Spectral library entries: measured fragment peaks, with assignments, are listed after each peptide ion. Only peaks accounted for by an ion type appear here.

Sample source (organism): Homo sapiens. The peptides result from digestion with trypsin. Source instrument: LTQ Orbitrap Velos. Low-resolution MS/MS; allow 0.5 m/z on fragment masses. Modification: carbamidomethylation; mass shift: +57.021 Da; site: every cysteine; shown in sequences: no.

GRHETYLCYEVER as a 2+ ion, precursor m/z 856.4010
351.1	118	b3
403.3	274	y3
480.3	122	b4
655.3	159	b10++
695.4	123	y5
705.0	101	b11++
744.3	163	b6
749.9	109	y11++
760.4	66	b12-H2O++
769.4	129	b12++
839.4	999	b7-H2O
847.6	661	p-H2O++
968.1	136	y7
1131.4	134	y8
1132.5	101	y8 isotope
1214.4	66	y9-H2O
1232.4	510	y9
1233.4	379	y9 isotope
1309.5	457	b10
1310.5	184	b10 isotope
1344.4	67	y10-NH3
1361.5	218	y10
1362.5	210	y10 isotope
1408.4	115	b11
1409.6	90	b11 isotope
1498.5	558	y11
1499.6	309	y11 isotope
1537.5	449	b12
1538.6	422	b12 isotope
How sure: confident